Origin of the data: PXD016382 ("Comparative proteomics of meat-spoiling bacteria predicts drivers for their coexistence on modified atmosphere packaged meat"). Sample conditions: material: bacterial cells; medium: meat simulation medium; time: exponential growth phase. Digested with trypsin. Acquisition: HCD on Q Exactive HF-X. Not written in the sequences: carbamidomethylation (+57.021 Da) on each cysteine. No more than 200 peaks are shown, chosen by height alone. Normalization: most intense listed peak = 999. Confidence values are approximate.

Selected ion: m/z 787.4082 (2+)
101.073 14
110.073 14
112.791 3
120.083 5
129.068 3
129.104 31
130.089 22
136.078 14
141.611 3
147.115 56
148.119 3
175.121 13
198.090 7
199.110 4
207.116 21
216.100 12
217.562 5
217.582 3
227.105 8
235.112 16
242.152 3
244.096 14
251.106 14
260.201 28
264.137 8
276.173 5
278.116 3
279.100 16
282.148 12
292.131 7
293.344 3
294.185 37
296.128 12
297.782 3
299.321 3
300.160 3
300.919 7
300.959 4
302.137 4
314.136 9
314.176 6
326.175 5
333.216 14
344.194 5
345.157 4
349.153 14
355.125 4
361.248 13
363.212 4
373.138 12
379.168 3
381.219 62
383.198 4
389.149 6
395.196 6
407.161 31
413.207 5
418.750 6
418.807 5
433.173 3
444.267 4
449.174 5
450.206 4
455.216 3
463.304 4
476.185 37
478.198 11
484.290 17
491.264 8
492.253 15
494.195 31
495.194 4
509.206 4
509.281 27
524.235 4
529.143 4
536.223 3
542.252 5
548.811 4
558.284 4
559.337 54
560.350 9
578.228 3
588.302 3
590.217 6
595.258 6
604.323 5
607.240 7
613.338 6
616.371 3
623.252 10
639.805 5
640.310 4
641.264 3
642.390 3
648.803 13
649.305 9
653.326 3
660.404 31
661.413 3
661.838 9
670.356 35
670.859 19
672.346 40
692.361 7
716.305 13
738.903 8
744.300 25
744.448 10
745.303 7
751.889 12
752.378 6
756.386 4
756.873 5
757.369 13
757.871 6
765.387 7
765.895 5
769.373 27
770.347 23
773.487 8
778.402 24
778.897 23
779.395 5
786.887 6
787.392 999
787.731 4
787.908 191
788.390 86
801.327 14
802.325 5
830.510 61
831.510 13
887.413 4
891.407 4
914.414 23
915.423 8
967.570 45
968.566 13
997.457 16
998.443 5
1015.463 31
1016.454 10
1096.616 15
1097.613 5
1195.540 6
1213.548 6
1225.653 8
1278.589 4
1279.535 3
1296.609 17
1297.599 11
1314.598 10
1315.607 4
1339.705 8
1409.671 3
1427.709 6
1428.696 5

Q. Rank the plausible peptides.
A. AYNEEHGITPTTIK, 0.99

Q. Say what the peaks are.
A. y8+ = 830.51 | y1+ = 147.12 | y9+ = 967.57 | y12++ = 670.36 | y6+ = 660.40 | int YNE = 407.16 | y1-H2O+ = 129.10 | b9+ = 1015.46 | y2+ = 260.20 | b6+ = 744.30 | prec-H2O++ = 778.40 | b8+ = 914.41 | prec-H2O++ isotope = 778.90 | y1-NH3+ = 130.09 | a2+ = 207.12 | y12++ isotope = 670.86 | y9++ = 484.29 | b12-H2O+ = 1296.61 | b9-H2O+ = 997.46 | b2+ = 235.11 | y10+ = 1096.62 | int NE = 244.10 | Imm-Y = 136.08 | b3+ = 349.15 | b7+ = 801.33 | Imm-H = 110.07 | a6+ = 716.31 | y9+ isotope = 968.57 | y3+ = 361.25 | b12-H2O++ = 648.80 | y8+ isotope = 831.51 | y13++ = 751.89 | int NEE = 373.14 | int NE-CO = 216.10 | int TPT-H2O = 282.15 | b4+ = 478.20 | b12+ = 1314.60 | b12-H2O++ isotope = 649.31 | y12-NH3++ = 661.84 | y7+ = 773.49 | y12+ = 1339.71 | b8+ isotope = 915.42 | y11+ = 1225.65 | b6+ isotope = 745.30 | b5+ = 607.24 | y11++ = 613.34 | b5-NH3+ = 590.22 | b13+ = 1427.71 | b11-H2O+ = 1195.54 | int YNE-H2O = 389.15 | y11-H2O++ = 604.32 | b9-NH3+ = 998.44 | prec-H2O++ 2nd isotope = 779.40 | y10+ isotope = 1097.61 | b7+ isotope = 802.33 | b12+ isotope = 1315.61 | a4+ = 450.21 | y10++ = 548.81 | int TP = 199.11 | int YN = 278.12 | b13-H2O+ = 1409.67 | y6-H2O+ = 642.39 | int TPT = 300.16 | y6+ isotope = 661.41 | y1+ isotope = 148.12